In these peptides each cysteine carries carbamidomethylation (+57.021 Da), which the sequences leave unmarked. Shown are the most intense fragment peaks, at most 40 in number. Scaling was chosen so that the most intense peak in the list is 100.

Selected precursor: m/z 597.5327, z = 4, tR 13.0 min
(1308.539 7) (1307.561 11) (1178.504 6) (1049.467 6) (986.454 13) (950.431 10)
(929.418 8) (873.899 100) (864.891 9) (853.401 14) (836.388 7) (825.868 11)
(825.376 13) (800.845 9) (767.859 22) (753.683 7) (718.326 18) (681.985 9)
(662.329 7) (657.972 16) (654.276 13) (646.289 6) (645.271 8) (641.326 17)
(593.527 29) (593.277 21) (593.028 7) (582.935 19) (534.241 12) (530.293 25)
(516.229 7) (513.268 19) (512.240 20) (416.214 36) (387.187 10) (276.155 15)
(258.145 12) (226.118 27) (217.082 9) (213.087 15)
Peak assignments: y14(2+) = 873.90; b4 = 416.21; precursor-NH3(4+) iso1 = 593.53; int PQ = 226.12; y12(2+) = 767.86; precursor-NH3(4+) = 593.28; y12(3+) = 512.24; y14(3+) = 582.94; b5 = 513.27; y11(2+) = 718.33; b6 = 641.33; y16(3+) = 657.97; y2 = 276.16; int PD = 213.09; b8 = 853.40; y10(2+) = 654.28; y13(2+) = 825.38; y16(2+) = 986.45; y2-H2O = 258.15; y4 = 534.24; y3-H2O = 387.19; y14-H2O(2+) = 864.89; int TD = 217.08; y15-NH3(2+) = 929.42; y10-H2O(2+) = 645.27; y19(3+) = 753.68; y4-H2O = 516.23; y5 = 662.33; precursor-H2O(4+) = 593.03; y9 = 1178.50; y8 = 1049.47
Peptide: KTDAPQPDVKEEEEEKEEEK
Confidence in the match: very high, 99%
Modifications: none
Theoretical neutral mass: 2386.1024 Da
Error: -0.3 ppm
Share of listed intensity explained: 85%
Taxon: Homo sapiens
Residues the ladder does not order: T2-A4, E19-K20

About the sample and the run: Sample organism: Homo sapiens. The sample: run type: fraction series; strain: MHCC97H; material: cells; health: hepatocellular carcinoma; method: Q Exactive, data-dependent LC-MS/MS; fraction: fraction 2. Peptides were fragmented with HCD.